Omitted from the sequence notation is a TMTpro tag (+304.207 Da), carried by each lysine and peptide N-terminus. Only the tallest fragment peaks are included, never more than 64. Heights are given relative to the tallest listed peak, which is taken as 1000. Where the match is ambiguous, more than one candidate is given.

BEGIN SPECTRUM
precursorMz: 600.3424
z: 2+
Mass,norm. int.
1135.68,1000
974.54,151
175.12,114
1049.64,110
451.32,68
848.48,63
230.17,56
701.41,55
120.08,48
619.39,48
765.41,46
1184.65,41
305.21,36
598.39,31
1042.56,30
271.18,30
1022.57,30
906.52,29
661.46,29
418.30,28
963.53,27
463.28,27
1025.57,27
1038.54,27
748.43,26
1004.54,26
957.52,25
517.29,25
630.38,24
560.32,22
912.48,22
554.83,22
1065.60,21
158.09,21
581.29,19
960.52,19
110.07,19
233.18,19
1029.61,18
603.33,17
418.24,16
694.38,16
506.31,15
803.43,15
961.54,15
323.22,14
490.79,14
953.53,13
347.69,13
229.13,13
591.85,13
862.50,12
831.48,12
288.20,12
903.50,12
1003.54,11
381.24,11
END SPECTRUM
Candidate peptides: {"M[Oxidation]ELAFLR": 0.99}
Mods: oxidation on M1 | Theoretical neutral mass: 1198.6705 Da | Error: -0.2 ppm | Matched intensity: 24% | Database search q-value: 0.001 | Source protein: Myomesin-3 (Myom3, A2ABU4) | Protein's organism: Mus musculus
Ions assigned:
m/z 175.12: y1+
m/z 848.48: b5-CH4SO+
m/z 701.41: b4-CH4SO+
m/z 120.08: F immonium
m/z 619.39: y5+
m/z 765.41: b4+
m/z 305.21: tag ion
m/z 271.18: y2-NH3+
m/z 1025.57: b6+
m/z 748.43: y6+
m/z 517.29: b2-CH4SO+
m/z 630.38: b3-CH4SO+
m/z 912.48: b5+
m/z 158.09: y1-NH3+
m/z 581.29: b2+
m/z 418.24: y3-NH3+
m/z 694.38: b3+
m/z 506.31: y4+
m/z 288.20: y2+

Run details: Taxon: Mus musculus. Protein digestion was performed with trypsin. Spectrometer: Orbitrap Fusion Lumos.